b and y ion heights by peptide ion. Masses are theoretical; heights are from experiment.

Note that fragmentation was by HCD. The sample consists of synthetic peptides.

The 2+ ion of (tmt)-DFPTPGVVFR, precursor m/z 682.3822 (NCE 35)
mass=175.119;height=470 "y1"
mass=322.187;height=70 "y2"
mass=337.703;height=20 "y6++"
mass=345.197;height=999 "b1"
mass=421.256;height=40 "y3"
mass=492.266;height=420 "b2"
mass=520.324;height=10 "y4"
mass=577.346;height=20 "y5"
mass=589.318;height=50 "b3"
mass=674.398;height=160 "y6"
mass=690.366;height=260 "b4"
mass=775.446;height=30 "y7"
mass=844.440;height=130 "b6"
mass=872.499;height=320 "y8"
mass=943.509;height=140 "b7"
mass=1019.567;height=330 "y9"
mass=1042.577;height=80 "b8"
mass=1189.646;height=50 "b9"

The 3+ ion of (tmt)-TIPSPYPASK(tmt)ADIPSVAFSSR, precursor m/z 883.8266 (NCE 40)
mass=175.119;height=220 "y1"
mass=262.151;height=40 "y2"
mass=331.218;height=999 "b1"
mass=349.183;height=40 "y3"
mass=444.302;height=500 "b2"
mass=496.251;height=40 "y4"
mass=541.355;height=10 "b3"
mass=567.289;height=70 "y5"
mass=628.387;height=200 "b4"
mass=666.357;height=40 "y6"
mass=750.945;height=10 "b10++"
mass=753.389;height=40 "y7"
mass=753.927;height=10 "y12++"
mass=797.444;height=50 "y13++"
mass=832.962;height=10 "y14++"
mass=843.977;height=120 "b12++"
mass=850.442;height=310 "y8"
mass=881.488;height=190 "y15++"
mass=888.503;height=80 "b6"
mass=900.519;height=30 "b13++"
mass=963.020;height=20 "y16++"
mass=963.526;height=500 "y9"
mass=992.561;height=20 "b15++"
mass=1011.547;height=70 "y17++"
mass=1055.062;height=20 "y18++"
mass=1056.593;height=10 "b8"
mass=1078.553;height=80 "y10"
mass=1103.589;height=60 "y19++"
mass=1149.590;height=70 "y11"
mass=1593.880;height=20 "y13"
mass=1761.970;height=30 "y15"

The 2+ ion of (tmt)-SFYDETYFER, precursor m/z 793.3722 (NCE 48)
mass=175.119;height=999 "y1"
mass=304.162;height=110 "y2"
mass=317.202;height=639 "b1"
mass=451.230;height=90 "y3"
mass=464.271;height=420 "b2"
mass=614.293;height=60 "y4"
mass=627.334;height=180 "b3"
mass=715.341;height=100 "y5"
mass=742.361;height=719 "b4"
mass=844.384;height=130 "y6"
mass=871.404;height=210 "b5"
mass=972.451;height=60 "b6"

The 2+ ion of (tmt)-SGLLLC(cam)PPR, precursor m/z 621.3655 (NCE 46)
mass=175.119;height=300 "y1"
mass=272.172;height=80 "y2"
mass=317.202;height=140 "b1"
mass=369.224;height=260 "y3"
mass=374.224;height=330 "b2"
mass=487.308;height=999 "b3"
mass=529.255;height=90 "y4"
mass=600.392;height=909 "b4"
mass=642.339;height=60 "y5"
mass=713.476;height=250 "b5"
mass=755.423;height=50 "y6"
mass=868.507;height=10 "y7"
mass=873.507;height=30 "b6"
mass=925.529;height=40 "y8"

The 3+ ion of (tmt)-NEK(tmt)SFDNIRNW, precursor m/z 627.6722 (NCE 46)
mass=205.097;height=80 "y1"
mass=319.140;height=80 "y2"
mass=344.213;height=330 "b1"
mass=415.760;height=170 "b3++"
mass=459.276;height=240 "b4++"
mass=473.256;height=350 "b2"
mass=475.241;height=100 "y3"
mass=532.811;height=130 "b5++"
mass=588.325;height=80 "y4"
mass=590.324;height=999 "b6++"
mass=647.346;height=500 "b7++"
mass=702.368;height=500 "y5"
mass=703.888;height=90 "b8++"
mass=704.880;height=50 "y9++"
mass=769.402;height=60 "y10++"
mass=817.395;height=50 "y6"
mass=964.464;height=50 "y7"
mass=1051.496;height=90 "y8"
mass=1179.641;height=40 "b6"
mass=1293.684;height=30 "b7"

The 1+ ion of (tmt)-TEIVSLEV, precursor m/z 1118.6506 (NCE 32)
mass=247.129;height=10 "y2"
mass=331.218;height=150 "b1"
mass=460.260;height=849 "b2"
mass=573.345;height=999 "b3"
mass=672.413;height=879 "b4"
mass=759.445;height=699 "b5"
mass=872.529;height=260 "b6"
mass=1001.572;height=360 "b7"